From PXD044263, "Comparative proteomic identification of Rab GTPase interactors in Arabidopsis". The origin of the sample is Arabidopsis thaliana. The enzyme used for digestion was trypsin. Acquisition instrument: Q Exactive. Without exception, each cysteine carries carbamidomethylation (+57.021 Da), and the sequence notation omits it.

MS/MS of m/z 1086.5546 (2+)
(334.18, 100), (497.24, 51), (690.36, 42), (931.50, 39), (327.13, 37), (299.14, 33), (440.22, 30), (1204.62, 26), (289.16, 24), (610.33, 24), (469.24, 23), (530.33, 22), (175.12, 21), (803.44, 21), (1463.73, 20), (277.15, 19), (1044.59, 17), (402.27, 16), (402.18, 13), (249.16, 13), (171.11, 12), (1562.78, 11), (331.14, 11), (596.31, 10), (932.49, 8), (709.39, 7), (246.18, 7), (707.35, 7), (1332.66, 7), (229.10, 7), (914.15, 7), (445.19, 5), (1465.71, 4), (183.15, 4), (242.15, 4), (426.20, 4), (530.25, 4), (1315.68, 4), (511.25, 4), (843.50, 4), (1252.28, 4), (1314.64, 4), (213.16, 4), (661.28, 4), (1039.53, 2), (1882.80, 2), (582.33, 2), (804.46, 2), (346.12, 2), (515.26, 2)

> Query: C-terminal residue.
It is lysine (K).

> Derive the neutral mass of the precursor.
Result 2171.095 Da; calc: (m/z − 1.00728) × 2.

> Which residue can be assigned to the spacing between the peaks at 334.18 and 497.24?
The distance between the peaks is 163.06, which fits the residue mass of tyrosine (Y), 163.06.

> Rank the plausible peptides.
AVYYIVMQCLGAICGAGVVK (firm)

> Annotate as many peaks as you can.
246.18 y(2)
402.27 y(4)
530.33 y(6)
690.36 y(7)
803.44 y(8)
931.50 y(10)
1044.59 y(11)
1204.62 y(12)
1332.66 y(13)
1463.73 y(14)
1562.78 y(15)
171.11 b(2)
334.18 b(3)
497.24 b(4)
610.33 b(5)
709.39 b(6)
1465.71 b(13)-17
469.24 a(4)
213.16 int(IV)
242.15 int(LGA)
249.16 int(YI-28)
277.15 int(YI)
299.14 int(YY-28)
327.13 int(YY)
331.14 int(CLG)
346.12 int(CGAG)
402.18 int(QCL)
426.20 int(VYY)
440.22 int(YYI)